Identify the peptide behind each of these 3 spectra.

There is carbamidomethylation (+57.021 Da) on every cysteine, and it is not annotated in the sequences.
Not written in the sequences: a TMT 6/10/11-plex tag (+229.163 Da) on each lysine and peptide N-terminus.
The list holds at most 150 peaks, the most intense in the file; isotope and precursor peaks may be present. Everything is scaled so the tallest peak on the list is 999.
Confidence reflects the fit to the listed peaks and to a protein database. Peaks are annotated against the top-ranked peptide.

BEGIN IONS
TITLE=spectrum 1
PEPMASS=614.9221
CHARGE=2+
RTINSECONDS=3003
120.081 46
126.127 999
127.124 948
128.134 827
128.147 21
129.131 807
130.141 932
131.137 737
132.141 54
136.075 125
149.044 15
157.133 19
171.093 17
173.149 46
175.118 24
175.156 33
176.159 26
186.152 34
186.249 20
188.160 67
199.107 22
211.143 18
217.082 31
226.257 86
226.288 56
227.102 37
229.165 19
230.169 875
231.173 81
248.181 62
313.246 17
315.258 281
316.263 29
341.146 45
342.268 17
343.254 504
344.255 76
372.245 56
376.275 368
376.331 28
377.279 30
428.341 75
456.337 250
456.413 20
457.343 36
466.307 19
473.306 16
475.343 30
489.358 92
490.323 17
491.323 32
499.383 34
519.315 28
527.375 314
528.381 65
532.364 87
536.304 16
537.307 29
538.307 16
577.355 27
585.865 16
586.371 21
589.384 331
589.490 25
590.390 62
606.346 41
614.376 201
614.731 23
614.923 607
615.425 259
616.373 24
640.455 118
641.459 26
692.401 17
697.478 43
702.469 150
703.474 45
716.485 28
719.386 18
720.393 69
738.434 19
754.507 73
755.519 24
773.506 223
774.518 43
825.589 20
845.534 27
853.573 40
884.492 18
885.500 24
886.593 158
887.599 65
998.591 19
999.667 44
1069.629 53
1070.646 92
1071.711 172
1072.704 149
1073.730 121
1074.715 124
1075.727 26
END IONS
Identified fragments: y1 +K (376.275); y2 +V (475.343); y3 +G (532.364); y4 +G (589.384); y5 +I (702.469); y6 +A (773.506); y7 +I (886.593); b1 +L (343.254); b2 +I (456.337); b3 +A (527.375); b4 +I (640.455); b5 +G (697.478); b6 +G (754.507); b7 +V (853.573); a1 (315.258); a2 (428.341); a3 (499.383); precursor++ (614.923); cleaved tag (230.169); reporter ion (126.127); reporter ion (127.124); reporter ion (128.134); reporter ion (129.131); reporter ion (130.141); reporter ion (131.137); reporter ion isotope (132.141); cleaved tag isotope (231.173); a1 isotope (316.263); b1 isotope (344.255); y1 isotope (377.279); b2 isotope (457.343); b3 isotope (528.381); y4 isotope (590.390); precursor++ isotope (615.425); b4 isotope (641.459); y5 isotope (703.474); y7 isotope (887.599)
Call: LIAIGGVK
Match confidence: high

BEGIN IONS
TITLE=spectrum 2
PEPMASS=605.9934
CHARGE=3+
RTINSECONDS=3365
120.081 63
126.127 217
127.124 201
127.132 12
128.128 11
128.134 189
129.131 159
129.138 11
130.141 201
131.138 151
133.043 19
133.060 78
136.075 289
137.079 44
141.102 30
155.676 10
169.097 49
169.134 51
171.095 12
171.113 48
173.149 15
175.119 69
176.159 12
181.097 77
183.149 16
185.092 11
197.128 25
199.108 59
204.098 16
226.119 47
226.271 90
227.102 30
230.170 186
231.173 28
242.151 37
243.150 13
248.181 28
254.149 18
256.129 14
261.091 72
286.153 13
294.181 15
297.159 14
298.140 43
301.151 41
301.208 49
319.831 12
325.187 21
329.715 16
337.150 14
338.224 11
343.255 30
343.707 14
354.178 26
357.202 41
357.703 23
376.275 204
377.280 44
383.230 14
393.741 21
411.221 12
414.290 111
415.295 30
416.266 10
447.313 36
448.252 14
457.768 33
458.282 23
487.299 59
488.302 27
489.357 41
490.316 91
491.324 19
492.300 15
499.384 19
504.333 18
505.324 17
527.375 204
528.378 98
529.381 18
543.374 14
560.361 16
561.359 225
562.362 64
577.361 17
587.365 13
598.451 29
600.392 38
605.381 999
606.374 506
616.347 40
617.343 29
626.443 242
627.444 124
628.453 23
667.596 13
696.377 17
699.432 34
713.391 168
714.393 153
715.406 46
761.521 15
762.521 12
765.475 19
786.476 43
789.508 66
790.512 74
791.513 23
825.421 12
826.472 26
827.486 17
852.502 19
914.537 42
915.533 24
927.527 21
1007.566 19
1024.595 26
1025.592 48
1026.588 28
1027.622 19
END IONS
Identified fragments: y1 +N (133.060); y2 +A (204.098); y3 +P (301.151); b1 +L (343.255); b2 +F (490.316); b3 +A (561.359); b5 +PQ (786.476); b6 +Q (914.537); b7 +I (1027.622); imm. F (120.081); imm. C(cam) (133.043); cleaved tag (230.170); reporter ion (126.127); reporter ion (127.124); reporter ion (127.132); reporter ion (128.128); reporter ion (128.134); reporter ion (129.131); reporter ion (129.138); reporter ion (130.141); reporter ion (131.138); cleaved tag isotope (231.173); b3 isotope (562.362); b6 isotope (915.533)
Call: LFAPQQILQCSPAN
Match confidence: high

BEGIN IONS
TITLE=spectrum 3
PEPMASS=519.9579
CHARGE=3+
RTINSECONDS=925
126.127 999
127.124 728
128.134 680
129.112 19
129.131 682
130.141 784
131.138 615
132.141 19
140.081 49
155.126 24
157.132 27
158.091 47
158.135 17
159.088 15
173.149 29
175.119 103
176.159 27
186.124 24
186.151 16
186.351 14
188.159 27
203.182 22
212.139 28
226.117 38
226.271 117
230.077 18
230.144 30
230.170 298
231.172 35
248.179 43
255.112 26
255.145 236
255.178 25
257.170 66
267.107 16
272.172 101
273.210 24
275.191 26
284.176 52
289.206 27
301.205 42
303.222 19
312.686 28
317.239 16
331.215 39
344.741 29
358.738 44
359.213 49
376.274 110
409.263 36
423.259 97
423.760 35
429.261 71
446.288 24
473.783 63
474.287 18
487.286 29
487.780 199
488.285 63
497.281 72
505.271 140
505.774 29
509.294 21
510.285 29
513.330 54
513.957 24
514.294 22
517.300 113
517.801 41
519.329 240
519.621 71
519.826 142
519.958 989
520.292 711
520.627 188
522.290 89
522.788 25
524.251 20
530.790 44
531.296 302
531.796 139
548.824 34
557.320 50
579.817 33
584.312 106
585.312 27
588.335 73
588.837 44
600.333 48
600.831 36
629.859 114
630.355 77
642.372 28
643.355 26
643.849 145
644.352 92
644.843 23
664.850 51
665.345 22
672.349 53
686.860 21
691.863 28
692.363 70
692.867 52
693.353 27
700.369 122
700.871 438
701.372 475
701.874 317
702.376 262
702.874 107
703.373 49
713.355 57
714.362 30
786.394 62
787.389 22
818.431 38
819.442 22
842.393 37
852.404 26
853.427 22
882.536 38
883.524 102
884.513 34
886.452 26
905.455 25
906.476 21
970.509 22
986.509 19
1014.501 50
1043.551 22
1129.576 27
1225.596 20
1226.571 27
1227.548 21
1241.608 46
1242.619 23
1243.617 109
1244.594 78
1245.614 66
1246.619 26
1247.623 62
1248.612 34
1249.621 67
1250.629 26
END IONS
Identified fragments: y1 +R (175.119); y2 +P (272.172); y4 +PQ (497.281); y5 +S (584.312); y6 +E (713.355); y7 +E (842.393); y8++ +K (600.333); b1 +E (359.213); b2++ +K (358.738); b3++ +E (423.259); b4++ +E (487.780); b5++ +S (531.296); b6++ +P (579.817); b7++ +Q (643.849); y1-NH3 (158.091); y2-NH3 (255.145); b5-H2O++ (522.290); a1 (331.215); precursor-H2O+++ (513.957); precursor+++ (519.958); imm. R (129.112); cleaved tag (230.170); reporter ion (126.127); reporter ion (127.124); reporter ion (128.134); reporter ion (129.131); reporter ion (130.141); reporter ion (131.138); reporter ion isotope (132.141); cleaved tag isotope (231.172); b3++ isotope (423.760); b4++ isotope (488.285); precursor-H2O+++ isotope (514.294); precursor+++ isotope (520.292); precursor+++ 2nd isotope (520.627); b5-H2O++ isotope (522.788); b5++ isotope (531.796); y5 isotope (585.312); y8++ isotope (600.831); b7++ isotope (644.352); y6 isotope (714.362)
Call: EKEESPQPR
Match confidence: high

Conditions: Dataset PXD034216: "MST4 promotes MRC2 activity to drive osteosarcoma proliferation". The sample is from Homo sapiens. The study examines how the kinase MST4 drives osteosarcoma cell proliferation. SaOS-2 osteosarcoma cells overexpressing MST4 were compared with empty-vector control cells (three dish replicates each) by TMT-labelled quantitative proteomics, with follow-up PRM validation and siRNA knockdown of candidate proteins. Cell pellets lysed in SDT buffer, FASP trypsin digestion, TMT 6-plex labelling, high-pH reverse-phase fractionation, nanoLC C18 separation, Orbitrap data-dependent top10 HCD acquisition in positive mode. Proteins were cut into peptides with trypsin. Peptides were fragmented with HCD and the spectra were recorded on Orbitrap Fusion.